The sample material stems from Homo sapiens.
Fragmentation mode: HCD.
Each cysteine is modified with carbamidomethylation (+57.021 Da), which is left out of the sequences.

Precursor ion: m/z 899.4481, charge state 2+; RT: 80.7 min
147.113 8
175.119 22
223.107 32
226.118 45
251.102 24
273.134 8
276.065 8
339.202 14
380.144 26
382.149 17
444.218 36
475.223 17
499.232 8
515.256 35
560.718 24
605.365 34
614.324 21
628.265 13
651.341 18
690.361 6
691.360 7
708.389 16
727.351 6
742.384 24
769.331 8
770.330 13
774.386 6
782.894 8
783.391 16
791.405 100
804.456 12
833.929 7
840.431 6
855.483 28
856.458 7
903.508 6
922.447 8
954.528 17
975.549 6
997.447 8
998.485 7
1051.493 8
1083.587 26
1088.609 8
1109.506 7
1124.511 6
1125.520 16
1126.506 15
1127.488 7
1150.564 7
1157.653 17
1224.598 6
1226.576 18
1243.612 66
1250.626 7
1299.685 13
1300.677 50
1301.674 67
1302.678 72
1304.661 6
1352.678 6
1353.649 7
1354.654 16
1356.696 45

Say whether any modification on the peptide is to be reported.
No modification to report.

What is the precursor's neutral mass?
(m/z − 1.00728) × 2 = 1796.882 Da.

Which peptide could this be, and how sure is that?
SEPQLCEVLQVAGPDR
Confidence: 99%
Other candidates: -

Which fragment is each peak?
175.119 → y1 +R
444.218 → y4 +GPD
515.256 → y5 +A
614.324 → y6 +V
742.384 → y7 +Q
855.483 → y8 +L
954.528 → y9 +V
1083.587 → y10 +E
1243.612 → y11 +C
1356.696 → y12 +L
791.405 → y14^2+ +PQ
1354.654 → b12
1226.576 → y11-NH3
782.894 → y14-NH3^2+
226.118 → int(AGP)
339.202 → int(PQL)
499.232 → int(PQLC)

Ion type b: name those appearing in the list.
b12.

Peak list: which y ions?
y1, y4, y5, y6, y7, y8, y9, y10, y11, y12 and y14.